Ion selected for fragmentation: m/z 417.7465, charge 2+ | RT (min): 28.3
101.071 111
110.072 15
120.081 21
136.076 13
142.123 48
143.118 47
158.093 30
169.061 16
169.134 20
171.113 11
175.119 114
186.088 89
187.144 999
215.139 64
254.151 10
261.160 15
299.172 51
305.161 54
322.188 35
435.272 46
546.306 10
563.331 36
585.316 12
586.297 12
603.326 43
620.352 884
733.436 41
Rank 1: TIGQLFR
Assignment confidence: uncertain
Lower-ranked matches: TLGQLFR (uncertain)
Leucine and isoleucine cannot be told apart here.
Neutral mass: 833.478 Da
Identified fragments under the best match: 101.071 -> immonium Q, 120.081 -> immonium F, 143.118 -> internal-IG-CO, 158.093 -> y1-NH3, 171.113 -> internal-IG, 175.119 -> y1, 186.088 -> internal-GQ, 187.144 -> a2, 215.139 -> b2, 254.151 -> b3-H2O, 261.160 -> internal-LF, 299.172 -> internal-IGQ, 305.161 -> y2-NH3, 322.188 -> y2, 435.272 -> y3, 546.306 -> y4-NH3, 563.331 -> y4, 603.326 -> y5-NH3, 620.352 -> y5, 733.436 -> y6

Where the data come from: Protein cleavage by trypsin. How were the ions fragmented? By HCD.